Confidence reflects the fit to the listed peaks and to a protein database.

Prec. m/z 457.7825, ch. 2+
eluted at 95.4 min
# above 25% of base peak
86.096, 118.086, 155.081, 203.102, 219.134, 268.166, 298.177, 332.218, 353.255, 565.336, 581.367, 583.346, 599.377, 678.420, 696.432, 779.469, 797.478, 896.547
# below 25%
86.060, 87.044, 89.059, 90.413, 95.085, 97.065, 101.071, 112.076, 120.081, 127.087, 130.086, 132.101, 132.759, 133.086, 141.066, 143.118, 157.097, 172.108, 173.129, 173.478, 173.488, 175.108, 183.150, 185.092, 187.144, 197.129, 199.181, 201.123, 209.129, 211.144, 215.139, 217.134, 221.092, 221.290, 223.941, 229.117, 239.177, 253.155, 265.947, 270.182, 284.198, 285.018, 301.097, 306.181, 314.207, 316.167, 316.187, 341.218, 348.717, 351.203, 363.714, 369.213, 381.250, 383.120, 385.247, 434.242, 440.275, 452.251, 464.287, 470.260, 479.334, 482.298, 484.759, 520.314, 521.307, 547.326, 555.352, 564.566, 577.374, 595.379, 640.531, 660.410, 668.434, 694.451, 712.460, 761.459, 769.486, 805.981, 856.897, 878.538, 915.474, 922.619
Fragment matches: 86.096 imm(L/I), 219.134 y2, 797.478 b8, 268.166 int(LPG), 118.086 y1, 696.432 b7, 779.469 b8-H2O, 583.346 b6, 599.377 y6, 155.081 int(PG), 332.218 y3, 581.367 y6-H2O, 678.420 b7-H2O, 565.336 b6-H2O, 298.177 b3-H2O, 203.102 b2, 381.250 int(LPGL), 694.451 y7-H2O, 185.092 b2-H2O, 175.108 a2, 215.139 int(TL), 482.298 int(PGLLT), 668.434 a7, 712.460 y7, 314.207 y3-H2O, 187.144 int(TL-CO), 316.187 b3, 201.123 y2-H2O, 369.213 int(TLPG), 470.260 b5, 555.352 a6, 452.251 b5-H2O, 385.247 int(GLLT), 127.087 int(PG-CO), 197.129 int(TL-H2O), 183.150 int(LP-CO), 769.486 a8, 211.144 int(LP), 284.198 int(GLL)
Match: TTLPGLLTV
Confidence: 0.99
Alternatives: -
Molecular formula: C42H75N9O13
Theoretical neutral mass: 913.5484 Da
Precursor error: +2.2 ppm
Cleavages seen: 6 of 8
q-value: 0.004
Species: Homo sapiens

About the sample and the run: Species: Homo sapiens. Sample details: run type: fraction series; strain: SK-N-MC expressing HLA-A*02:01; material: cells; health: Ewing sarcoma; treatment: untreated; extract: HLA class I peptides (bb7.2 immunoprecipitation); fraction: 10. Enzyme field: none; sample not digested. Analysis was carried out on Orbitrap Fusion.